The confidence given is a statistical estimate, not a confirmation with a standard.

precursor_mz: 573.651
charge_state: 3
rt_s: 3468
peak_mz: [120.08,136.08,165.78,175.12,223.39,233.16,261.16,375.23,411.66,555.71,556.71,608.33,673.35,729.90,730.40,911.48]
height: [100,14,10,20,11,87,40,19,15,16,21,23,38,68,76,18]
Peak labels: 175.12 -> y1 +R, 375.23 -> y3 +TV, 911.48 -> y8, 673.35 -> y11^2+ +MFR, 729.90 -> y12^2+ +I, 261.16 -> b2 +FL, 233.16 -> a2, 120.08 -> imm F, 730.40 -> y12^2+ iso1
Best candidate: FLIMFRPPVQDTVR - 90%
Mods: none | Cleavages seen: 5 of 13 | From protein: Pre-tRNA-processing protein PTA1 (PTA1, Q01329) | Taxon: Saccharomyces cerevisiae | Measured neutral mass: 1717.931 Da | Stretches of unproven order: F1-L2, M4-R6, P7-D11, T12-V13

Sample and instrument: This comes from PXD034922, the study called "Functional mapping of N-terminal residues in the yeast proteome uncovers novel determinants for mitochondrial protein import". The biological material was derived from Saccharomyces cerevisiae. The study tests whether N-terminal acetyltransferases NatA, NatB and NatC bind translating ribosomes that make specific sets of proteins, especially mitochondrial precursors for NatC. Protein A-tagged catalytic subunits (Ard1p, Nat3p, Mak3p) were immunoprecipitated by selective translating ribosome affinity purification, with an untagged strain as control. Co-purified proteins were identified by label-free LC-MS/MS in two independent experiments. The protein sample was treated with trypsin for digestion. For these measurements the instrument was Q Exactive and fragmentation was done by HCD.